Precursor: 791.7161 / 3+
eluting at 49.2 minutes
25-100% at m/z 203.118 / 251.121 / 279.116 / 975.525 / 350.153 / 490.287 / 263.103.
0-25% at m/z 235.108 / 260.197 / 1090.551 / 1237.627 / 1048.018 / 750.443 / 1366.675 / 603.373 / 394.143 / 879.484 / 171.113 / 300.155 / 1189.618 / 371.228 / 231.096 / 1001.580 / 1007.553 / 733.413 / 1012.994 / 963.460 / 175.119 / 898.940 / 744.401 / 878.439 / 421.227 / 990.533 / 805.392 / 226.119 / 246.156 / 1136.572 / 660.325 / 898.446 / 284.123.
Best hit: FMAVEWDKETEQEFITEIK 99%
Elemental formula: C108H161N23O35S
Bonds covered: 13 of 18
Peak annotations: [(171.11, "internal AV"), (231.10, "internal ET"), (251.12, "a2"), (260.20, "y2"), (279.12, "b2"), (300.16, "internal AVE"), (350.15, "b3"), (371.23, "y3-18"), (490.29, "y4"), (603.37, "y5"), (733.41, "y6-17"), (750.44, "y6"), (805.39, "y13(2+)"), (879.48, "y7"), (898.45, "y14(2+)"), (1007.55, "y8"), (1048.02, "y17(2+)"), (1136.57, "y9"), (1237.63, "y10"), (1366.68, "y11")]

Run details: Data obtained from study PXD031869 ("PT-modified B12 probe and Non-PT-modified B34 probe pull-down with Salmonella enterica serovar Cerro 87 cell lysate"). Biological source: Salmonella enterica subsp. enterica serovar Cerro. Recorded for this sample: strain: Cerro 87; material: cell lysate pull-down; medium: LB; treatment: PT-modified DNA probe B12 pull-down. Proteins were cut into peptides with trypsin. Instrument | Q Exactive.